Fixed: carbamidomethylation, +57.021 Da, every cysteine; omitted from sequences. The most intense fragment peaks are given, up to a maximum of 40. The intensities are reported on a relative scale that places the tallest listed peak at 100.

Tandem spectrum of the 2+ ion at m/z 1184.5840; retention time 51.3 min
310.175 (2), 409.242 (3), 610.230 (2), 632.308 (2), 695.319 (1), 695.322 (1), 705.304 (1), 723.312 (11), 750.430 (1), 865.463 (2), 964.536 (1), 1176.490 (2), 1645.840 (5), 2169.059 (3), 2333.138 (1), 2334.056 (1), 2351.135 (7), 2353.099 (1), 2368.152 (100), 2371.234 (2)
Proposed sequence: AQYSCLPNENGGIVDDLIVYK (prob. 90%)
Calculated monoisotopic mass: 2367.1417 Da | Cleavages seen: 8 of 20 | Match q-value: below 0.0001 | Taxon: Chryseobacterium nematophagum | Order taken from the database: A1-Q2, Y3-C5, P7-I13, D16-I18, Y20-K21
Explained peaks:
- 310.18: y2 +YK
- 409.24: y3 +V
- 750.43: y6 +DLI
- 865.46: y7 +D
- 964.54: y8 +V
- 1645.84: y15
- 2169.06: y19
- 610.23: b5
- 723.31: b6 +L
- 705.30: b6-H2O
- 695.32: a6
- 2368.15: parent

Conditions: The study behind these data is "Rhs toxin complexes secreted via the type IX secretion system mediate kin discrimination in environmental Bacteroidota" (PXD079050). The sample was taken from Chryseobacterium nematophagum. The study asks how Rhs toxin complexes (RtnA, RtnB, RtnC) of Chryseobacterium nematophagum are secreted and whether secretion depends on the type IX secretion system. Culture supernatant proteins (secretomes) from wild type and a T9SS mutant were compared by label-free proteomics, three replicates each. Recorded for this sample: material: culture supernatant (secreted proteins); time: overnight culture; extract: TCA precipitation. The proteins had been digested by trypsin. For these measurements the instrument was timsTOF HT.